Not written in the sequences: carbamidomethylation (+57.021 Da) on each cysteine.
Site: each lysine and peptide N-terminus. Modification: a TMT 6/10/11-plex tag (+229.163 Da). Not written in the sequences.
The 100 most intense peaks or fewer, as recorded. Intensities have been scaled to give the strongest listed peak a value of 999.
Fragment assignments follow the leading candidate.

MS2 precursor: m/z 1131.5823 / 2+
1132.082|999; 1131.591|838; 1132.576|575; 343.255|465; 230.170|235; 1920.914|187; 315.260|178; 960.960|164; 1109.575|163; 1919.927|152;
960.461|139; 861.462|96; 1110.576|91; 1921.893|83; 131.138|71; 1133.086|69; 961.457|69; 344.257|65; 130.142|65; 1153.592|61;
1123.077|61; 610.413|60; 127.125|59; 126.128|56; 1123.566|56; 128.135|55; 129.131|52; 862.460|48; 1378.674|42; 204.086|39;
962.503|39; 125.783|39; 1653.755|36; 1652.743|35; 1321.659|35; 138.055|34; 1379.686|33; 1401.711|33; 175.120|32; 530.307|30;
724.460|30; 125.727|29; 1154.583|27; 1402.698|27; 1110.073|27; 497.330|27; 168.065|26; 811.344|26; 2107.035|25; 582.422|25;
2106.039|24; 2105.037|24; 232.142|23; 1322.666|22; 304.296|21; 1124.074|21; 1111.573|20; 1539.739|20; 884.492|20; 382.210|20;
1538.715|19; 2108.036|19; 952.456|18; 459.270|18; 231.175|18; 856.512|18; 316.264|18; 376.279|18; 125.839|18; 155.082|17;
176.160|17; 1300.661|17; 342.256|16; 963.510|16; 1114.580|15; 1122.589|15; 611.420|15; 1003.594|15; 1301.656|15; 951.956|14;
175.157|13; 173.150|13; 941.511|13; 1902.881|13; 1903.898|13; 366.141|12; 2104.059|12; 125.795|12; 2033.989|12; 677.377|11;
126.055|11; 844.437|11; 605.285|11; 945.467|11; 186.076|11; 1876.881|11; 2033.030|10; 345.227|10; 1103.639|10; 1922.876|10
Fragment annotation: 175.120 y1 +R; 232.142 y2 +G; 345.227 y3 +L; 459.270 y4 +N; 530.307 y5 +A; 677.377 y6 +F; 861.462 y8 +PS; 962.503 y9 +T; 1109.575 y10 +F; 1321.659 y12 +PD; 1378.674 y13 +G; 1538.715 y14 +C; 1652.743 y15 +N; 1919.927 y18 +PGI; 960.461 y18²⁺; 343.255 b1 +L; 497.330 b3 +PG; 610.413 b4 +I; 724.460 b5 +N; 884.492 b6 +C; 941.511 b7 +G; 1153.592 b9 +PD; 1300.661 b10 +F; 1401.711 b11 +T; 844.437 y8-NH3; 1902.881 y18-NH3; 951.956 y18-NH3²⁺; 315.260 a1; 582.422 a4; 1122.589 precursor-H2O²⁺; 1123.077 precursor-NH3²⁺; 1131.591 precursor²⁺; 155.082 int PG; 382.210 int PGIN; 230.170 intact tag; 126.128 tag reporter; 127.125 tag reporter; 128.135 tag reporter; 129.131 tag reporter; 130.142 tag reporter; 131.138 tag reporter; 231.175 intact tag isotope; 316.264 a1 isotope; 344.257 b1 isotope; 611.420 b4 isotope; 862.460 y8 isotope; 952.456 y18-NH3²⁺ isotope; 960.960 y18²⁺ isotope; 961.457 y18²⁺ 2nd isotope; 963.510 y9 isotope; 1110.576 y10 isotope; 1111.573 y10 2nd isotope; 1301.656 b10 isotope; 1322.666 y12 isotope; 1379.686 y13 isotope; 1653.755 y15 isotope; 1903.898 y18-NH3 isotope
Candidates, best first:
- LPGINCGPDFTPSFANLGR - almost certain, 99%
Molecular formula: C98[13C]4H157N26[15N]O29S; Calculated monoisotopic mass: 2261.1466 Da; Precursor mass error: +1.5 ppm; Intensity explained: 60%; Observed mass: 2261.150 Da; Residues whose order the peaks leave open: P2-G3, P8-D9, P12-S13

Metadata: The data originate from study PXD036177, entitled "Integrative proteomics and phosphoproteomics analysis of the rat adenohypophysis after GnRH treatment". The sample was sourced from Rattus norvegicus. Recorded for this sample: material: adenohypophysis; multiplexed conditions: negative control and GnRH (gonadorelin) treated. Proteins were subjected to digestion with trypsin. Fragmentation was carried out by HCD, with Q Exactive HF as the instrument.